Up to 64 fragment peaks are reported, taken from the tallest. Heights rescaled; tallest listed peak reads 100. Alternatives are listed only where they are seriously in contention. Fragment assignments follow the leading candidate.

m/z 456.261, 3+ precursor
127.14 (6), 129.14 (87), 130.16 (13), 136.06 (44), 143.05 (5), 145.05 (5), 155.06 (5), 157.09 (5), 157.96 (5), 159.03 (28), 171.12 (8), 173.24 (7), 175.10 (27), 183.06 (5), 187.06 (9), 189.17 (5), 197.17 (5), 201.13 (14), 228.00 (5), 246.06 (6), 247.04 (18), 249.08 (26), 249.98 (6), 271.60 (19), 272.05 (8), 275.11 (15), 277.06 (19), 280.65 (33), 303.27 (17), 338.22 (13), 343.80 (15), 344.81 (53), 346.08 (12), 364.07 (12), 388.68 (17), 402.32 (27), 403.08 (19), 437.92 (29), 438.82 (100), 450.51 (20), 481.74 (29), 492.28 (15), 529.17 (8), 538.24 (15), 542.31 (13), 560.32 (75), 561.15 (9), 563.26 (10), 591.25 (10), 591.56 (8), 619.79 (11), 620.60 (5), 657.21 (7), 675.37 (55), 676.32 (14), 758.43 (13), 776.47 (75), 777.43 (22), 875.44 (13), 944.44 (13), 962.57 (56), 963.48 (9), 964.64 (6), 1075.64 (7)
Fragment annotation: y1 at 175.10, y2 at 303.27, y3 at 402.32, y5 at 560.32, y5²⁺ at 280.65, y6 at 675.37, y7 at 776.47, y7²⁺ at 388.68, y8 at 875.44, y9 at 962.57, y9²⁺ at 481.74, y10 at 1075.64, y10²⁺ at 538.24, y11²⁺ at 619.79, b4 at 492.28, b5 at 591.25, y1-H2O at 157.09, y5-H2O at 542.31, y7-H2O at 758.43, b2-NH3 at 275.11, parent-H2O³⁺ at 450.51, imm(Y) at 136.06, y5 isotope at 561.15, y6 isotope at 676.32, y7 isotope at 777.43, y9 isotope at 963.48
Ranked matches: {"KYLSVTDGTVKR": "99%"}
Mods: none
Elemental formula: C60H103N17O19
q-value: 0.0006
Residues the ladder does not order: G8-T9

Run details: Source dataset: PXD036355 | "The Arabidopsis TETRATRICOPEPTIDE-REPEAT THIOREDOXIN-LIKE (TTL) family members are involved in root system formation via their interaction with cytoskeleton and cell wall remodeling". The sample derives from Arabidopsis thaliana. Recorded for this sample: material: seedlings (2-week-old); extract: anti-GFP immunoprecipitate. Proteins were subjected to digestion with trypsin. Measurements were performed with Orbitrap Fusion as the instrument. The fragment scans are low resolution (about ±0.5 m/z).